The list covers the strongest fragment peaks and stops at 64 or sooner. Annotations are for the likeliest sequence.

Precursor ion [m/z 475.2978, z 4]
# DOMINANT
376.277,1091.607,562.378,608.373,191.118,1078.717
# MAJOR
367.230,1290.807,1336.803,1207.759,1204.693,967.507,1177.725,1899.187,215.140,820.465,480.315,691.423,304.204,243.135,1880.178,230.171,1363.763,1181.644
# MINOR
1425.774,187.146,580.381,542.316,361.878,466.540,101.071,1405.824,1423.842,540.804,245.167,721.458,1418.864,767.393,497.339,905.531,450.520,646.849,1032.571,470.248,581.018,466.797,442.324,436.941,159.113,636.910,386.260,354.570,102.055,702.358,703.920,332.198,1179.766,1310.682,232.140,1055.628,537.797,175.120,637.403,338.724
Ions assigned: 376.277 y1 +K(+229.16) | 562.378 y3 +SV | 691.423 y4 +E | 820.465 y5 +E | 1177.725 y6 +K(+229.16) | 1290.807 y7 +L | 1418.864 y8 +Q | 367.230 b1 +(+229.16)-H | 480.315 b2 +L | 608.373 b3 +Q | 721.458 b4 +L | 1078.717 b5 +K(+229.16) | 1207.759 b6 +E | 1336.803 b7 +E | 1423.842 b8 +S | 1405.824 b8-H2O | 580.381 a3 | 1179.766 a6 | 101.071 immonium Q | 102.055 immonium E | 230.171 intact tag
Candidate sequences: {"(+229.16)-HLQLK(+229.16)EESVK(+229.16)": "very high, 99%"}
Mods: a TMT 6/10/11-plex tag on the N-terminus, a TMT 6/10/11-plex tag on K5 and a TMT 6/10/11-plex tag on K10
Molecular formula: C77[13C]12H151N18[15N]3O23
Monoisotopic mass: 1897.1605 Da
Error: +0.8 ppm
Intensity explained: 52%
Bonds covered: 9 of 9
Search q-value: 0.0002
Taxon: Mus musculus
Neutral mass: 1897.162 Da

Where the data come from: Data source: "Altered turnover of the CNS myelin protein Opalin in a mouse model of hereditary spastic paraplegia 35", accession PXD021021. Organism of origin: Mus musculus. The sample: material: brain myelin; mixed conditions: wild type and FA2H knockout at 6, 13 and 17 months. Proteolysis: trypsin. Instrument: LTQ Orbitrap Velos. Fragment m/z values are singly charged equivalents where a charge could be assigned, and as recorded otherwise.